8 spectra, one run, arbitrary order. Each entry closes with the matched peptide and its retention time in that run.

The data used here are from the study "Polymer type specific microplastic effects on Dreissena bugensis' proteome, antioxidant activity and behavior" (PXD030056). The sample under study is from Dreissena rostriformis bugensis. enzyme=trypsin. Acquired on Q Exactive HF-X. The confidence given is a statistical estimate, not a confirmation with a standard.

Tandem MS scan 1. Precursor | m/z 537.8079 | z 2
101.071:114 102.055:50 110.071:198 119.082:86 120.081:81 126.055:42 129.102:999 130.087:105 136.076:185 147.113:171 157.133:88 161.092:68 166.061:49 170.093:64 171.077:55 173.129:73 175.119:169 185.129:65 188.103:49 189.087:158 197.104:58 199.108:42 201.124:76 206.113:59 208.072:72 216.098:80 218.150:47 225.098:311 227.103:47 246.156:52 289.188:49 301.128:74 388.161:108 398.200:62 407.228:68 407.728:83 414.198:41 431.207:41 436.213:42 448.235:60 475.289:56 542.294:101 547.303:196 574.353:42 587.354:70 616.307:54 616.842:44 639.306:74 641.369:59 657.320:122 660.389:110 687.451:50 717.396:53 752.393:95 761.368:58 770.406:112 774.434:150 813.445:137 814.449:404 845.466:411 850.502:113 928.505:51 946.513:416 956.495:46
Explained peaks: y1 +R = 175.119, y3 +C[Carbamidomethyl]L = 448.235, y4 +V = 547.303, y5 +I = 660.389, y6 +N = 774.434, y7 +A = 845.466, y8 +T = 946.513, y3-NH3 = 431.207, y8-H2O = 928.505, b4-NH3 = 398.200
Candidate: KTANIVC[Carbamidomethyl]LR - 0.99
Elution time: 44.1 minutes

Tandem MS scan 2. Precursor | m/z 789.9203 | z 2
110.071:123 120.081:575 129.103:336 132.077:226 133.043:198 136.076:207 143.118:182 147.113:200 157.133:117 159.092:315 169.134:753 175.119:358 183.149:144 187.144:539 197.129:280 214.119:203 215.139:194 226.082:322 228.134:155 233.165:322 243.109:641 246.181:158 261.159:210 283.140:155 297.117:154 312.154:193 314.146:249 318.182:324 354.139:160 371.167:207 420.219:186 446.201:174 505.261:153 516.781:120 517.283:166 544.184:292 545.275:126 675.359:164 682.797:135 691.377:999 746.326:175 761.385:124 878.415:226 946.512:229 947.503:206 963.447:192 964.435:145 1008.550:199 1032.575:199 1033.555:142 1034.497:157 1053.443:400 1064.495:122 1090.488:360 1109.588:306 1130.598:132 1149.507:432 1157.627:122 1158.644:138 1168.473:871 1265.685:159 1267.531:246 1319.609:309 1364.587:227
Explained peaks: y1 +K = 147.113, y2 +V = 246.181, y6 = 691.377, y9 +GFI = 1008.550, y10 +T = 1109.588, y12 +GV = 1265.685, b2 +NQ = 243.109, b3 +A = 314.146, b4 +G = 371.167, y1-H2O = 129.103, b2-NH3 = 226.082, b3-NH3 = 297.117, b4-NH3 = 354.139, AGV internal = 228.134, PAN internal = 283.140, GFI internal = 318.182, PANY internal = 446.201, PANYV internal = 545.275, F immonium = 120.081, Y immonium = 136.076
Candidate: NQAGVTGFIPANYVK - 0.99
Elution time: 98.3 minutes

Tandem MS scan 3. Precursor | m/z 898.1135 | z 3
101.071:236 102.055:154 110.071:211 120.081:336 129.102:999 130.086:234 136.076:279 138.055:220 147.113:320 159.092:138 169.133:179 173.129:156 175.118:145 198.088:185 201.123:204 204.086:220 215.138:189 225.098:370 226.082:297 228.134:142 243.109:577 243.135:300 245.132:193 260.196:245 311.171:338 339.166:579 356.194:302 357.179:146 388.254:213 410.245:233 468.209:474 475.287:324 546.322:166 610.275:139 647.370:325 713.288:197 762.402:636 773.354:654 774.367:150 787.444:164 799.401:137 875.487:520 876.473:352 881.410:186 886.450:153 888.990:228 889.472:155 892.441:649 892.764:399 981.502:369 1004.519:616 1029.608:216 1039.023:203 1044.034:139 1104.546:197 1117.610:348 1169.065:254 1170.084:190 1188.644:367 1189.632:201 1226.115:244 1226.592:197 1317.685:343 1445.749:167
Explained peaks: y1 +K = 147.113, y2 +L = 260.196, y4 +GA = 388.254, y5 +S = 475.287, y6 +A = 546.322, y7 +T = 647.370, y8 +D = 762.402, y9 +I = 875.487, y10 +E = 1004.519, y11 +L = 1117.610, y12 +A = 1188.644, y13 +E = 1317.685, y15++ +KK = 787.444, y18++ +WSD = 981.502, y19++ +D = 1039.023, y20++ +M = 1104.546, y21++ +E = 1169.065, b2 +QN = 243.109, b3 +L = 356.194, y1-H2O = 129.102, y1-NH3 = 130.086, b2-H2O = 225.098, b2-NH3 = 226.082, b3-NH3 = 339.166, b4-NH3 = 468.209, b6-H2O = 713.288, a1 = 101.071, precursor-NH3+++ = 892.441, LE-CO internal = 215.138, NL internal = 228.134, LE internal = 243.135, NLE internal = 357.179, E immonium = 102.055, W immonium = 159.092
Candidate: QNLEMDWSDKKEALEIDTASGALK - 0.99
Elution time: 99.8 minutes

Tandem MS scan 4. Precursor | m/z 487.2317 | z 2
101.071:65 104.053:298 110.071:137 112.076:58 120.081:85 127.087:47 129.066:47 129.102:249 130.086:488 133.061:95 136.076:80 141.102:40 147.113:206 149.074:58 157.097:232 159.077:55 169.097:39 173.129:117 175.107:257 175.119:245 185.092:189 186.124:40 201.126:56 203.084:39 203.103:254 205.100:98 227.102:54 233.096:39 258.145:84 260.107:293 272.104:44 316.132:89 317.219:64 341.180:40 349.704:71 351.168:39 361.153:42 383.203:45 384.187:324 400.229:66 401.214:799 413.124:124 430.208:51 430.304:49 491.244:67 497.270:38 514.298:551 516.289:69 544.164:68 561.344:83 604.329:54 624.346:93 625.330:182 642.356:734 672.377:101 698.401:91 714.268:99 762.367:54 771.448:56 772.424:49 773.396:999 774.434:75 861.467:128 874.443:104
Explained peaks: y1 +K = 147.113, y3 +GI = 317.219, y4 +L = 430.304, y5 +M = 561.344, y6 +H = 698.401, y6++ = 349.704, b3 +DC[Carbamidomethyl]H = 413.124, b4 +M = 544.164, b6 +LG = 714.268, y1-H2O = 129.102, y1-NH3 = 130.086, M immonium = 104.053, H immonium = 110.071
Candidate: DC[Carbamidomethyl]HMLGIK - 0.99
Elution time: 53.9 minutes

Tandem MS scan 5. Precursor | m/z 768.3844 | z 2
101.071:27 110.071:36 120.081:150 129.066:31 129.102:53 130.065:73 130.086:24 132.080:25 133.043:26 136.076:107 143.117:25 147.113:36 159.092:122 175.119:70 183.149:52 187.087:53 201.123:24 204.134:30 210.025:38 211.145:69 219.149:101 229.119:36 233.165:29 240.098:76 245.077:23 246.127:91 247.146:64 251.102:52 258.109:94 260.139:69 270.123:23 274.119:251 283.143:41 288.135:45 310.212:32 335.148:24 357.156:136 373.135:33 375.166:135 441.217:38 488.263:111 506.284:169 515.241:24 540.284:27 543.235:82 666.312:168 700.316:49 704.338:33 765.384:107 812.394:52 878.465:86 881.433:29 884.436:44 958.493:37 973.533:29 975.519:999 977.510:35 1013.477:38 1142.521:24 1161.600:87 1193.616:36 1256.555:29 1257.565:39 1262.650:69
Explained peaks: y1 +R = 175.119, y4 +PPH = 506.284, y5 +C[Carbamidomethyl] = 666.312, y6 +V = 765.384, y7 +L = 878.465, y8 +P = 975.519, y8++ = 488.263, y9 +W = 1161.600, y10 +T = 1262.650, b2 +SW = 274.119, b3 +T = 375.166, y8-NH3 = 958.493, b3-H2O = 357.156, b4-H2O = 543.235, a2 = 246.127, PL-CO internal = 183.149, PL internal = 211.145, WT-CO internal = 260.139, WT-H2O internal = 270.123, WT internal = 288.135, PLV internal = 310.212, H immonium = 110.071, C(cam) immonium = 133.043, W immonium = 159.092
Candidate: SWTWPLVC[Carbamidomethyl]PPHR - 0.99
Elution time: 106.6 minutes

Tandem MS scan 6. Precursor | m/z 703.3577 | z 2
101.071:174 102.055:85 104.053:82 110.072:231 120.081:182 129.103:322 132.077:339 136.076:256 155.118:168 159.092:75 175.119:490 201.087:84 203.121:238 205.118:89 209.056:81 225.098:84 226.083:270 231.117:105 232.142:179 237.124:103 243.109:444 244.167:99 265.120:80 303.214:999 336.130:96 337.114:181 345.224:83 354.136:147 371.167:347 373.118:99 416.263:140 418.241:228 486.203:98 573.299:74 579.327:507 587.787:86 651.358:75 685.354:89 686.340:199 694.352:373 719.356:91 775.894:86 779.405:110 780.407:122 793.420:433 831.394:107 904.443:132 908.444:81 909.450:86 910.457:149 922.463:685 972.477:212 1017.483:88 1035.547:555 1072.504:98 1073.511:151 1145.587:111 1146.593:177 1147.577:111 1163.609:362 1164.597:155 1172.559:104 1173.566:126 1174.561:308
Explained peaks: y1 +R = 175.119, y2 +G = 232.142, y3 +I = 345.224, y4 +A = 416.263, y5 +Y = 579.327, y6 +D = 694.352, y7 +V = 793.420, y8 +E = 922.463, y9 +L = 1035.547, y10 +Q = 1163.609, b2 +NQ = 243.109, b3 +Q = 371.167, y10-H2O = 1145.587, y10-H2O++ = 573.299, b2-H2O = 225.098, b2-NH3 = 226.083, Q immonium = 101.071, E immonium = 102.055, Y immonium = 136.076
Candidate: NQQLEVDYAIGR - 0.99
Elution time: 81.6 minutes

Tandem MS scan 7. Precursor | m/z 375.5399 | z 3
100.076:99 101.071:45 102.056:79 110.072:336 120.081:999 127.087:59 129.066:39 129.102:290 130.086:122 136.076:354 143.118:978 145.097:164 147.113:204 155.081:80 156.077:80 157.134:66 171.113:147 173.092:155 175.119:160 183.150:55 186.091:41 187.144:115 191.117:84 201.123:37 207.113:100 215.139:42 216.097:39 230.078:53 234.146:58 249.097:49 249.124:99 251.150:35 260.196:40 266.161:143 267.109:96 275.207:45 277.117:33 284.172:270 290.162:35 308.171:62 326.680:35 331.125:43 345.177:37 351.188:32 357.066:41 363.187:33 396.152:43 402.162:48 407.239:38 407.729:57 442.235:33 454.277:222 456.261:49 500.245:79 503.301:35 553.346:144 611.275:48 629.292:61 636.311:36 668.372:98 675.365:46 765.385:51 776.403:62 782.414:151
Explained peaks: y1 +K = 147.113, y2 +H = 284.172, y4 +GI = 454.277, y5 +V = 553.346, y6 +D = 668.372, y7 +N = 782.414, y8++ +T = 442.235, b2 +GI = 171.113, y1-H2O = 129.102, y1-NH3 = 130.086, y2-H2O = 266.161, y7-NH3 = 765.385, a2 = 143.118, GIH internal = 308.171, TND internal = 331.125, ATND internal = 402.162, VGIH internal = 407.239, H immonium = 110.072
Candidate: GIATNDVGIHK - 0.99
Elution time: 42.0 minutes

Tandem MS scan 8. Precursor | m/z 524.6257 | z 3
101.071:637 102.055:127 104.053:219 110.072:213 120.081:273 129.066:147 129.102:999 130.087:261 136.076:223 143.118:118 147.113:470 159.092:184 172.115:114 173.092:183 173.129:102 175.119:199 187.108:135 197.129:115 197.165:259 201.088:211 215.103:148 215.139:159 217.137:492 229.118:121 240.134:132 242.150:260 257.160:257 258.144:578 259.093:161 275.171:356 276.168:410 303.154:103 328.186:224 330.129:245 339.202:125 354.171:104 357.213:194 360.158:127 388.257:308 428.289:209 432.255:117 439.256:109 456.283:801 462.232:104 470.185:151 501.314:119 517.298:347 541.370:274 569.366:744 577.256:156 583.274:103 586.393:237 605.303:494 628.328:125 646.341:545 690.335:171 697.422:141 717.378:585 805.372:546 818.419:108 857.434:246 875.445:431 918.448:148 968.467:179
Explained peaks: y1 +K = 147.113, y2 +Q = 275.171, y3 +I = 388.257, y4 +E = 517.298, y5 +E = 646.341, y6 +A = 717.378, y7 +T = 818.419, y8 +G = 875.445, b3 +KLD = 357.213, b4 +V = 456.283, b5 +L = 569.366, b6 +Q = 697.422, y1-H2O = 129.102, y1-NH3 = 130.087, y2-H2O = 257.160, y2-NH3 = 258.144, y5-H2O = 628.328, y8-H2O = 857.434, b3-H2O = 339.202, b4-NH3 = 439.256, a4 = 428.289, a5 = 541.370, LDV internal = 328.186, AEE internal = 330.129, Q immonium = 101.071, E immonium = 102.055
Candidate: KLDVLQGTAEEIQK - 0.99
Probable co-eluting peptide: MLDLDADTR/2 at m/z 525.25, with y1 = 175.119, y2 = 276.168, b3 = 360.158, y4 = 462.232, y5 = 577.256, y7 = 805.372, y8 = 918.448
Elution time: 72.8 minutes